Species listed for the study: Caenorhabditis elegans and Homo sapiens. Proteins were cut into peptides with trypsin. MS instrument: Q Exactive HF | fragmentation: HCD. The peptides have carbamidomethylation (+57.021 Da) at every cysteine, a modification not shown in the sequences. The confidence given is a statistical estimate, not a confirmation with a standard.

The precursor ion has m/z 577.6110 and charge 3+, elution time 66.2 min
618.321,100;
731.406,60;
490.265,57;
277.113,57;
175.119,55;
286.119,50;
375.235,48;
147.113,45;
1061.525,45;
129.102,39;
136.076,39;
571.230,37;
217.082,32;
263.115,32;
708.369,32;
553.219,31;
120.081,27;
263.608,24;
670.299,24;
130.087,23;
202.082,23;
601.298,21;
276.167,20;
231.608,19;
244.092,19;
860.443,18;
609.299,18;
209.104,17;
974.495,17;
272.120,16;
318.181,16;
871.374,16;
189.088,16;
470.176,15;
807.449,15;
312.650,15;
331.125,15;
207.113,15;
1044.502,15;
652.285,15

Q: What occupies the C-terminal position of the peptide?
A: The residue is arginine (R).

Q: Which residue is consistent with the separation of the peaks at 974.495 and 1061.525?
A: Taking the difference yields 87.030, in agreement with serine (S), residue mass 87.032.

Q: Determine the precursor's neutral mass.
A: 1729.811 Da. Working: subtract the proton mass 1.00728 from the m/z, then multiply by 3.

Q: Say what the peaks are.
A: 175.119 is y1+ +R, 276.167 is y2+ +T, 375.235 is y3+ +V, 490.265 is y4+ +D, 618.321 is y5+ +Q, 731.406 is y6+ +L, 860.443 is y7+ +E, 974.495 is y8+ +N, 1061.525 is y9+ +S, 209.104 is b2+ +HA, 571.230 is b5+ +M(ox)NT, 286.119 is b5++, 670.299 is b6+ +V, 871.374 is b8+ +SN, 601.298 is y5-NH3+, 1044.502 is y9-NH3+, 553.219 is b5-H2O+, 277.113 is b5-H2O++, 652.285 is b6-H2O+, 202.082 is internal SN, 244.092 is internal NE, 331.125 is internal SNE

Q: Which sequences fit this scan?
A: HAM(ox)NTVSNELQDVTR [secure]

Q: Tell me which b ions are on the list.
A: b2, b5, b6 and b8.